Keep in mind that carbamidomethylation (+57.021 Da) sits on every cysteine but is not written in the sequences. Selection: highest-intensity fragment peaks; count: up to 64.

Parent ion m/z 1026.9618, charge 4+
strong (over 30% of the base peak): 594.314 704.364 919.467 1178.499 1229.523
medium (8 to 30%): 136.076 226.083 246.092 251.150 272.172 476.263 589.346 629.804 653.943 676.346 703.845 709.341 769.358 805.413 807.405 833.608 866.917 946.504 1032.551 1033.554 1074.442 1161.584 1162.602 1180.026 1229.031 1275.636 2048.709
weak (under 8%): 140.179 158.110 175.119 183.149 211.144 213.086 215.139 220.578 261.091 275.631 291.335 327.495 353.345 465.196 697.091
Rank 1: RYGVLDTNIENMELTPLEQDDEDDDNTLFDANHPR
Estimated probability: 90%
Next best: none
Molecular formula: C172H262N48O67S
Bonds covered: 15 of 34
Protein match: Membrane protein FAM174A (FAM174A, Q8TBP5)
Species: Homo sapiens
Fragment annotation:
y20++: 1178.50
y21++ isotope: 1229.52
b8: 919.47
b6: 704.36
y5: 594.31
y2: 272.17
b10: 1161.58
y21++: 1229.03
b9 isotope: 1033.55
b9: 1032.55
b12++: 703.85
b11: 1275.64
b11-NH3++: 629.80
NM internal: 246.09
b7: 805.41
b15-NH3++: 866.92
b4: 476.26
y6: 709.34
imm. Y: 136.08
b5: 589.35
PL internal: 211.14
PL-CO internal: 183.15
LT internal: 215.14
ME internal: 261.09
y1: 175.12

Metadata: The sample was prepared from Homo sapiens. Digestion was done with trypsin. Peptide fragmentation: HCD.